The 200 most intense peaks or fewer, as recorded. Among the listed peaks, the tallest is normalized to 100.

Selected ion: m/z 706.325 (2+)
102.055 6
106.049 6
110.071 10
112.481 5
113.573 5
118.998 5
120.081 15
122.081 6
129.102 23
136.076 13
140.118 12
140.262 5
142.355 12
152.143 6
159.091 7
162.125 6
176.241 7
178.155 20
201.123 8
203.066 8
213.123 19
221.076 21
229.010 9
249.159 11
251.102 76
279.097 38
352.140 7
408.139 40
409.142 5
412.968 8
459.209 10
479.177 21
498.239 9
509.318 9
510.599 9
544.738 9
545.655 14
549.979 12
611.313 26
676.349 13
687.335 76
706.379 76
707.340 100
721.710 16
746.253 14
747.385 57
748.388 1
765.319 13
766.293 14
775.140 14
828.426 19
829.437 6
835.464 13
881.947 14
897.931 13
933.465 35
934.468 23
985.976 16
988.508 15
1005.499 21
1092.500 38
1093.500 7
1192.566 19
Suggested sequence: DYEAWAKLDVDS
Probability correct: 0.99
Elemental formula: C63H90N14O23 | Intensity explained: 35% | Backbone bonds with an ion: 8 of 11 | From protein: RNA polymerase II-associated protein 3 (RPAP3, A0AAA9SL80) | Position in protein: 126-137 | Protein's organism: Bos taurus | Observed mass: 1410.635 Da
Marked peaks:
mz,ion
102.06,immonium E
106.05,y1
136.08,immonium Y
159.09,immonium W
203.07,y2-H2O
221.08,y2
251.10,a2
279.10,b2
408.14,b3
409.14,b3 M+1
479.18,b4
676.35,y6
747.39,y7
748.39,y7 M+1
933.47,y8
934.47,y8 M+1
1092.50,b9
1093.50,b9 M+1

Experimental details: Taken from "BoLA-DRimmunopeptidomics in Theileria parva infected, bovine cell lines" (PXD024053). The sample material stems from Bos taurus. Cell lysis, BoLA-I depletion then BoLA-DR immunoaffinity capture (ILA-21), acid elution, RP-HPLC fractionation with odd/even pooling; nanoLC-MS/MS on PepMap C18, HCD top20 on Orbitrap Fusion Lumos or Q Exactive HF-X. These are peptides measured without any protease digest.